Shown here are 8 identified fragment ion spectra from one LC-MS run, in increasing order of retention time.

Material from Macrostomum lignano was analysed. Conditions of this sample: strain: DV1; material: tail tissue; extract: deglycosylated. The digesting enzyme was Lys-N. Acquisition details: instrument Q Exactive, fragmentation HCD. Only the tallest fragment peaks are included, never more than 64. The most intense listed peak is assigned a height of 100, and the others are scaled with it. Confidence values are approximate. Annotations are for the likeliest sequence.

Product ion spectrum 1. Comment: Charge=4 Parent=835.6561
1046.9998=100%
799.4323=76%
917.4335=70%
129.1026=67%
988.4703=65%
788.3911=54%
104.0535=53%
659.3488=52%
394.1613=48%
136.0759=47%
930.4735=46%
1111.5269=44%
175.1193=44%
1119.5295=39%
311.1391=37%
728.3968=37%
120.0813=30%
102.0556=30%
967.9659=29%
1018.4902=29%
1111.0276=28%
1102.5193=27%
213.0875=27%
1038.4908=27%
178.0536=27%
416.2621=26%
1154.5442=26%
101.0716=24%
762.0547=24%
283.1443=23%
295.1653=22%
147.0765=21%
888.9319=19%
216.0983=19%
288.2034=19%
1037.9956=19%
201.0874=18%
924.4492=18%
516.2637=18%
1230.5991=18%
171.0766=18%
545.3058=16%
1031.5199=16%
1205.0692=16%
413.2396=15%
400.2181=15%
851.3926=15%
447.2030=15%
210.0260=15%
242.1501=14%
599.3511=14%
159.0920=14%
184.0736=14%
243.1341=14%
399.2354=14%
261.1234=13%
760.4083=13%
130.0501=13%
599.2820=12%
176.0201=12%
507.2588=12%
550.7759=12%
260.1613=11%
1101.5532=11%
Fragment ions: 175.1193: y1 +R | 288.2034: y2 +L | 416.2621: y3 +Q | 545.3058: y4 +E | 659.3488: y5 +N | 788.3911: y6 +E | 917.4335: y7 +E | 988.4703: y8 +A | 1101.5532: y9 +L | 1230.5991: y10 +E | 888.9319: y15++ | 924.4492: y16++ +A | 967.9659: y17++ +S | 1018.4902: y18++ +T | 1046.9998: y19++ +G | 1111.0276: y20++ +Q | 1154.5442: y21++ +S | 1205.0692: y22++ +T | 399.2354: b4 | 599.3511: b6 +SL | 728.3968: b7 +E | 799.4323: b8 +A | 400.2181: b8++ | 930.4735: b9 +M | 1031.5199: b10 +T | 516.2637: b10++ | 1119.5295: b22++ | 1037.9956: y19-H2O++ | 1038.4908: y19-NH3++ | 1102.5193: y20-NH3++ | 507.2588: b10-H2O++ | 550.7759: b11-H2O++ | 201.0874: int EA | 216.0983: int SQ | 242.1501: int QL | 243.1341: int LE | 101.0716: Q immonium | 102.0556: E immonium | 104.0535: M immonium | 120.0813: F immonium | 1111.5269: y20++ isotope
Leading candidate: KAQASLEAMTSQGTSAGRAFDELAEENEQLR isolated at M+1 (almost certain)
Modifications: none | Share of listed intensity explained: 71% | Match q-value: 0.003 | Organism: Macrostomum lignano

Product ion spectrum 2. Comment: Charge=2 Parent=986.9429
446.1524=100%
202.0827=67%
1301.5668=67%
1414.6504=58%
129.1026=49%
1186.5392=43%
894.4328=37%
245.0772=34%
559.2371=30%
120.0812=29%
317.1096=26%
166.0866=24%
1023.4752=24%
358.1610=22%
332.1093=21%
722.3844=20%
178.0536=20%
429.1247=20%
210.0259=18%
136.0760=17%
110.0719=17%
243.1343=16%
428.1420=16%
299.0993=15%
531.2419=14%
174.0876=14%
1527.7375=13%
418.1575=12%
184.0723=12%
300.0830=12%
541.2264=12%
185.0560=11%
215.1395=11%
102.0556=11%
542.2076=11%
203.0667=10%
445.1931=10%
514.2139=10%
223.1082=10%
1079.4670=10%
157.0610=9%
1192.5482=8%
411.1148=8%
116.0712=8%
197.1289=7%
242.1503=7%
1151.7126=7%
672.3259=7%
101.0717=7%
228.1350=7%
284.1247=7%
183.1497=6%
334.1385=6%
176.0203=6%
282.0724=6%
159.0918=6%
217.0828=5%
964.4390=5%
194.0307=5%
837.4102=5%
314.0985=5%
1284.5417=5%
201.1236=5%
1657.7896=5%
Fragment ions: 166.0866: y1 +F | 223.1082: y2 +G | 722.3844: y6 | 837.4102: y7 +D | 894.4328: y8 +G | 1023.4752: y9 +E | 1186.5392: y10 +Y | 1301.5668: y11 +D | 1414.6504: y12 +I | 1527.7375: y13 +I | 202.0827: b2 +NS | 317.1096: b3 +D | 446.1524: b4 +E | 559.2371: b5 +I | 672.3259: b6 +I | 334.1385: y3-H2O | 1284.5417: y11-NH3 | 184.0723: b2-H2O | 185.0560: b2-NH3 | 299.0993: b3-H2O | 300.0830: b3-NH3 | 428.1420: b4-H2O | 429.1247: b4-NH3 | 541.2264: b5-H2O | 542.2076: b5-NH3 | 174.0876: a2 | 418.1575: a4 | 531.2419: a5 | 197.1289: int TL-H2O | 203.0667: int SD | 215.1395: int TL | 217.0828: int DE-CO | 243.1343: int EI | 245.0772: int DE | 314.0985: int SDE-H2O | 332.1093: int SDE | 358.1610: int DEI | 445.1931: int SDEI | 102.0556: E immonium | 120.0812: F immonium | 136.0760: Y immonium
Leading candidate: NSDEIIDYEGDRTLEGF (almost certain)
Modifications: none | Precursor mass error: +0.7 ppm | Share of listed intensity explained: 79% | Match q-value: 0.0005

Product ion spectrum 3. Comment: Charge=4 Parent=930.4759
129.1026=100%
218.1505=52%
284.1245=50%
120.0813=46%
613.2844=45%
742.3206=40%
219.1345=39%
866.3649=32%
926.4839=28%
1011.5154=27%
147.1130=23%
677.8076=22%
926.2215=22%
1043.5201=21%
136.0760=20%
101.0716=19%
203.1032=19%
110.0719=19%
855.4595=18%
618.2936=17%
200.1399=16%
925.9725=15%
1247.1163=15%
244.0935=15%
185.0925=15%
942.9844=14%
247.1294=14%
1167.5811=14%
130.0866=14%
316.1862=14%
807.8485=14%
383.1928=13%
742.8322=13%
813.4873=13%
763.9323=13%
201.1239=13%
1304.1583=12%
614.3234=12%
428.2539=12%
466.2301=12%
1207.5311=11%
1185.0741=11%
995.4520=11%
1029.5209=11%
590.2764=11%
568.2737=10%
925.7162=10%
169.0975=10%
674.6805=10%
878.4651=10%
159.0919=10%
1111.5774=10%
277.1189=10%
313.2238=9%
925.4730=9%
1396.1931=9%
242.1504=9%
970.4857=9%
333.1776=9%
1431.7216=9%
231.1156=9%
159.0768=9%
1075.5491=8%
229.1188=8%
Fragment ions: 147.1130: y1 +K | 218.1505: y2 +A | 333.1776: y3 +D | 590.2764: y5 +EQ | 763.9323: y13++ | 878.4651: y15++ +ND | 942.9844: y16++ +E | 1011.5154: y17++ +H | 674.6805: y17+++ | 1075.5491: y18++ +Q | 1247.1163: y21++ +DDL | 1396.1931: y24++ +GQL | 1431.7216: y25++ +A | 200.1399: b2 +KA | 313.2238: b3 +L | 428.2539: b4 +D | 855.4595: b8 | 1111.5774: b11 +AGQ | 129.1026: y1-H2O | 130.0866: y1-NH3 | 201.1239: y2-NH3 | 925.4730: parent-H2O++++ | 925.7162: parent-NH3++++ | 242.1504: int LAG | 101.0716: Q immonium | 110.0719: H immonium | 925.9725: parent-NH3++++ isotope | 926.2215: parent-NH3++++ 2nd isotope
Leading candidate: KALDADQLAGQLDDLQHENDLLREQLLAEQDAK isolated at M+2 (almost certain)
Modifications: none | Share of listed intensity explained: 43% | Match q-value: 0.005

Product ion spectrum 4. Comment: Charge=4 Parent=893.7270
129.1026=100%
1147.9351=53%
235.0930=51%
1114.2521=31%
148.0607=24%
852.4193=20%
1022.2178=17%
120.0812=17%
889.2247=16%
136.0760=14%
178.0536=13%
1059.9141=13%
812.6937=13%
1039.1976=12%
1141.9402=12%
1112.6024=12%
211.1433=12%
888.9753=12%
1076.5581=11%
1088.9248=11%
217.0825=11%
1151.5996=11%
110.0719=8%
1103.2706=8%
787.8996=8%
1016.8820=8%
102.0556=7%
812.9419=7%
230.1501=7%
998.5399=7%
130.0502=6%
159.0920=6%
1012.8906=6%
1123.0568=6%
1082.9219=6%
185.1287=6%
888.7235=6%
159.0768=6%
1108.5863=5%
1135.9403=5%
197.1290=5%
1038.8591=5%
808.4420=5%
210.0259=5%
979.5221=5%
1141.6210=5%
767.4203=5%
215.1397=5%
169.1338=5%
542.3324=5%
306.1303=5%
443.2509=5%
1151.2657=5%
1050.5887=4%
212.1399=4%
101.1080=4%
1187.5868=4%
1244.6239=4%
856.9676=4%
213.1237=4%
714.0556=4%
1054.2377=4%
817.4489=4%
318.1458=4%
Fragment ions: 148.0607: y1 +E | 235.0930: y2 +S | 306.1303: y3 +A | 787.8996: y15++ | 852.4193: y16++ +E | 1123.0568: y21++ | 1187.5868: y22++ +E | 1038.8591: y28+++ | 1076.5581: y29+++ +L | 1114.2521: y30+++ +L | 1147.9351: y31+++ +T | 230.1501: b2 +KT | 542.3324: b9++ | 1022.2178: b27+++ | 1059.9141: b28+++ +L | 1088.9248: b29+++ +S | 1112.6024: b30+++ +A | 1141.6210: b31+++ +S | 130.0502: y1-H2O | 217.0825: y2-H2O | 212.1399: b2-H2O | 213.1237: b2-NH3 | 101.1080: a1 | 888.7235: parent-H2O++++ | 888.9753: parent-NH3++++ | 159.0768: int SA | 185.1287: int AL | 197.1290: int TL-H2O | 215.1397: int TL | 102.0556: E immonium | 889.2247: parent-NH3++++ isotope | 1039.1976: y28+++ isotope
Leading candidate: KTLLTRIQELEALLEDERRANEVSQGALSASE isolated at M+2 (highly likely)
Modifications: none | Share of listed intensity explained: 55% | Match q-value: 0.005

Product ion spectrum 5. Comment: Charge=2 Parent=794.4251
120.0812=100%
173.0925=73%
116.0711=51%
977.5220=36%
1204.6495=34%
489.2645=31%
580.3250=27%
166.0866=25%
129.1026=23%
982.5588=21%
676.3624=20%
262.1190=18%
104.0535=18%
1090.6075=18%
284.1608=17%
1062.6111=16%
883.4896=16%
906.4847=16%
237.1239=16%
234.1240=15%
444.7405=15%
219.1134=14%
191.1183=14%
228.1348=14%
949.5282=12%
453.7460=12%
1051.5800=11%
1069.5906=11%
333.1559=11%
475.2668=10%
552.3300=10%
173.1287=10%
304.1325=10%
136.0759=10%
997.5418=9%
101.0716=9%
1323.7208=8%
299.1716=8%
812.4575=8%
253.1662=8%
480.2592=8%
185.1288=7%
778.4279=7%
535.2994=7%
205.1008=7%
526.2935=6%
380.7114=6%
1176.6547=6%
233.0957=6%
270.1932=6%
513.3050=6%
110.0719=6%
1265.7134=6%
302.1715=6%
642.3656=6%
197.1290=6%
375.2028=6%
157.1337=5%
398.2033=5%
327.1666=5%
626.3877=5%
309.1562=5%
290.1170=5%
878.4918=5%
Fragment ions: 116.0711: y1 +P | 173.0925: y2 +G | 304.1325: y3 +M | 513.3050: b5 | 626.3877: b6 +L | 812.4575: b8 +AD | 883.4896: b9 +A | 982.5588: b10 +V | 1069.5906: b11 +S | 535.2994: b11++ | 642.3656: b13++ +IT | 1051.5800: b11-H2O | 526.2935: b11-H2O++ | 1265.7134: b13-H2O | 284.1608: int SIT-H2O | 290.1170: int TMG | 302.1715: int SIT | 104.0535: M immonium
Leading candidate: KGVDILADAVSITMGP isolated at M+1 (highly likely)
Modifications: none | Share of listed intensity explained: 30% | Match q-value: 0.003

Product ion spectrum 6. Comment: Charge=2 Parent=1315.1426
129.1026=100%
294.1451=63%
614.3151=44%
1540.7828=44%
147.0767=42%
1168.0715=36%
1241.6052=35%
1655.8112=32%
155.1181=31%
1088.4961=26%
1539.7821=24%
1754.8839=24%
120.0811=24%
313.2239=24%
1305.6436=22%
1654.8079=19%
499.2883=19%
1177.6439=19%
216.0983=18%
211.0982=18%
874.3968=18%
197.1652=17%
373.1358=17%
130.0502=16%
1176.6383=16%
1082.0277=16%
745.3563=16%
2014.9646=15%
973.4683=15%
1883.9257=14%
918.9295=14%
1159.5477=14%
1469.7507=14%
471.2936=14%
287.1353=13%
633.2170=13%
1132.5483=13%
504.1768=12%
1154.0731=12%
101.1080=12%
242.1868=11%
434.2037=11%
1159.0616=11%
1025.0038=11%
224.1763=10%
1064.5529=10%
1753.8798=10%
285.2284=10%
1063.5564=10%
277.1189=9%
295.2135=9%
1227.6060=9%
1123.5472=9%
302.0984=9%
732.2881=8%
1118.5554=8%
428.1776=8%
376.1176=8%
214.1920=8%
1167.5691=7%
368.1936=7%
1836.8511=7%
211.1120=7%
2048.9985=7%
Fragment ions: 147.0767: y1 +Q | 294.1451: y2 +F | 1063.5564: y9 | 1176.6383: y10 +L | 1539.7821: y13 +AYE | 1654.8079: y14 +D | 1753.8798: y15 +V | 242.1868: b2 +KI | 313.2239: b3 +A | 499.2883: b5 +GE | 614.3151: b6 +D | 745.3563: b7 +M | 874.3968: b8 +E | 973.4683: b9 +V | 1088.4961: b10 +D | 1167.5691: b21++ | 130.0502: y1-NH3 | 277.1189: y2-NH3 | 224.1763: b2-H2O | 295.2135: b3-H2O | 1123.5472: b20-NH3++ | 1159.0616: b21-NH3++ | 101.1080: a1 | 214.1920: a2 | 285.2284: a3 | 471.2936: a5 | 216.0983: int NT | 287.1353: int NTA | 302.0984: int GED | 373.1358: int AGED | 376.1176: int EDM | 434.2037: int NTAF | 120.0811: F immonium | 1064.5529: y9 isotope | 1168.0715: b21++ isotope | 1177.6439: y10 isotope | 1540.7828: y13 isotope | 1655.8112: y14 isotope | 1754.8839: y15 isotope
Leading candidate: KIAGEDMEVDAYELRDIVNTAFQ isolated at M+2 (highly likely)
Modifications: none | Share of listed intensity explained: 63% | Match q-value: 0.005

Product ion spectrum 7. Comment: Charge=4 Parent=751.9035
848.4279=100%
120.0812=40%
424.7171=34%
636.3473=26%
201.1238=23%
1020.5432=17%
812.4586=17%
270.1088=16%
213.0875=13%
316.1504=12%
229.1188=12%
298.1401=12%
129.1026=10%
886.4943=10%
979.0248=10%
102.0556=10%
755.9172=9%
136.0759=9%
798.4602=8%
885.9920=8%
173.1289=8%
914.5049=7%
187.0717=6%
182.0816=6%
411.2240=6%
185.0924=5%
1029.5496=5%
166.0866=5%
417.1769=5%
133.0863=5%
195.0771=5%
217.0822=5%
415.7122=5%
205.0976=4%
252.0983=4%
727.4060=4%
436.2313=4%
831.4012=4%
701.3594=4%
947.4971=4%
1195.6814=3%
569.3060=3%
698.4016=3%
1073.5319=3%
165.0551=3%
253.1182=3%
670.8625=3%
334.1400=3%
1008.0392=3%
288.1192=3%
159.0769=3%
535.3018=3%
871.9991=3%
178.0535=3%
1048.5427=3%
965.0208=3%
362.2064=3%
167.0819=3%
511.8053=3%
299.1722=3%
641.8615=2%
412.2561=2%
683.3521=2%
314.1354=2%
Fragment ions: 166.0866: y1 +F | 436.2313: y3 +RN | 535.3018: y4 +V | 636.3473: y5 +T | 848.4279: y7 +PD | 424.7171: y7++ | 947.4971: y8 +V | 1048.5427: y9 +T | 229.1188: b2 +DI | 316.1504: b3 +S | 670.8625: b13++ | 727.4060: b14++ +I | 755.9172: b15++ +G | 812.4586: b16++ +L | 885.9920: b17++ +F | 914.5049: b18++ +G | 979.0248: b19++ +E | 1029.5496: b20++ +T | 831.4012: y7-NH3 | 415.7122: y7-H2O++ | 298.1401: b3-H2O | 411.2240: b4-H2O | 1020.5432: b20-H2O++ | 201.1238: a2 | 159.0769: int DA-CO | 185.0924: int PD-CO | 187.0717: int DA | 205.0976: int FG | 213.0875: int PD | 217.0822: int DT | 270.1088: int GET-H2O | 288.1192: int GET | 314.1354: int PDT | 334.1400: int FGE | 569.3060: int PDTVR | 683.3521: int PDTVRN | 102.0556: E immonium | 120.0812: F immonium | 886.4943: b17++ isotope
Leading candidate: DISIGDKDAGRIVIGLFGETVPDTVRNF (almost certain)
Modifications: none | Precursor mass error: +6.1 ppm | Share of listed intensity explained: 81% | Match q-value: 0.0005

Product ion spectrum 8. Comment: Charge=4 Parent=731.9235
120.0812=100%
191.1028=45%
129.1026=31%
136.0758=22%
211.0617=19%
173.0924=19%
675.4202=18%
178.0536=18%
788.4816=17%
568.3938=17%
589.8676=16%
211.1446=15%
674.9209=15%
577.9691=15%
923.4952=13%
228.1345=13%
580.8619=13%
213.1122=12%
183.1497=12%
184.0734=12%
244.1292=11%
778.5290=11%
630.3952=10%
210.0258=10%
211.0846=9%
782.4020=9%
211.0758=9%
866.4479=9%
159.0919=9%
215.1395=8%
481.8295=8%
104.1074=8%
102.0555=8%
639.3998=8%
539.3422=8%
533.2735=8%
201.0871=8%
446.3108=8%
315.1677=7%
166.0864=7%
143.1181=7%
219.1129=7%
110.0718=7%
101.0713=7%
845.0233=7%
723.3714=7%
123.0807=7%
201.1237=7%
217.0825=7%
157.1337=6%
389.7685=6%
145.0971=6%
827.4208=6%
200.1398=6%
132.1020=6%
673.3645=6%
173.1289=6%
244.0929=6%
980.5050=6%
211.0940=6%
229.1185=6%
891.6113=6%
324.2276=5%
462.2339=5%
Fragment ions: 191.1028: y2 +TA | 723.3714: y7 | 568.3938: b5 | 778.5290: b7 +PL | 389.7685: b7++ | 891.6113: b8 +L | 446.3108: b8++ | 481.8295: b9++ +A | 539.3422: b10++ +D | 589.8676: b11++ +T | 639.3998: b12++ +V | 674.9209: b13++ +A | 788.4816: b15++ +LN | 845.0233: b16++ +I | 173.0924: y2-H2O | 244.1292: y3-H2O | 462.2339: y5-H2O | 580.8619: b11-H2O++ | 630.3952: b12-H2O++ | 173.1289: int TV-CO | 183.1497: int PL-CO | 200.1398: int LN-CO | 201.1237: int TV | 211.1446: int PL | 217.0825: int DT | 219.1129: int AF | 228.1345: int LN | 229.1185: int LD | 244.0929: int DQ | 315.1677: int KDA | 324.2276: int PLL | 101.0713: Q immonium | 120.0812: F immonium | 675.4202: b13++ isotope
Leading candidate: KRALVPLLADTVALNIGLDQVKDAFATA isolated at M+1 (highly likely)
Modifications: none | Share of listed intensity explained: 60% | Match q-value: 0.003